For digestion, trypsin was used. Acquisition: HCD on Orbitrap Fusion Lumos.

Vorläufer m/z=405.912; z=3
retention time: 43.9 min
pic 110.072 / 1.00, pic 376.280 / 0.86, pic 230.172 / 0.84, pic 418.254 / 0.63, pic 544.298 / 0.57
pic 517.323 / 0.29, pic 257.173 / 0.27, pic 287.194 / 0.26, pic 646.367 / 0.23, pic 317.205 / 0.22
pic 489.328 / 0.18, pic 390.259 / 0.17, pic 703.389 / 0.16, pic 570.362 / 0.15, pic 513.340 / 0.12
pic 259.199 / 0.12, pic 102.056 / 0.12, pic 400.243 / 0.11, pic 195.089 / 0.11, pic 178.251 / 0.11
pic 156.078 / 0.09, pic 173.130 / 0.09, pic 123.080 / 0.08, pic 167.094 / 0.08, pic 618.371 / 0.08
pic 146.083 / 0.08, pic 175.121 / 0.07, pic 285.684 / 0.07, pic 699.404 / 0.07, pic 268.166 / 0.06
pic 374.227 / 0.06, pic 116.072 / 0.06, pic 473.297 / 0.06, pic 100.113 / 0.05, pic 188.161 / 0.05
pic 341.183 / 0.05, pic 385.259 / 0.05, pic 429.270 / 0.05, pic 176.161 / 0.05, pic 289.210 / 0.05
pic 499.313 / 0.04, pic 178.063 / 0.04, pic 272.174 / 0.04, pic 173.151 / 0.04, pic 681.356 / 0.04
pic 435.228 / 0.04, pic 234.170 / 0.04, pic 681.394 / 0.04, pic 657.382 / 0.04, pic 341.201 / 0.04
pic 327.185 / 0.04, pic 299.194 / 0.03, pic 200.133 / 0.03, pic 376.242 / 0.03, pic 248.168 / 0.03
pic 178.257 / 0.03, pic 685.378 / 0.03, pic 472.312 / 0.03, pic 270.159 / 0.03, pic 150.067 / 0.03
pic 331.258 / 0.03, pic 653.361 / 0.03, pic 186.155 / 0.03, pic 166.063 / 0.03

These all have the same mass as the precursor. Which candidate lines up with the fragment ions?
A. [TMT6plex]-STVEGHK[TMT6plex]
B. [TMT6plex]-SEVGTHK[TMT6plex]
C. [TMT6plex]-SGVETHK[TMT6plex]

A

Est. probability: 99%
Peaks accounted for: 102.056 is E immonium, 110.072 is H immonium, 167.094 is internal GH-CO, 195.089 is internal GH, 230.172 is intact tag, 257.173 is y2²⁺, 285.684 is y3²⁺, 289.210 is a1, 317.205 is b1, 341.201 is y4-H2O²⁺, 376.280 is y1, 390.259 is a2, 400.243 is b2-H2O, 418.254 is b2, 489.328 is a3, 499.313 is b3-H2O, 513.340 is y2, 517.323 is b3, 570.362 is y3, 618.371 is a4, 646.367 is b4, 681.394 is y4-H2O, 685.378 is b5-H2O, 699.404 is y4, 703.389 is b5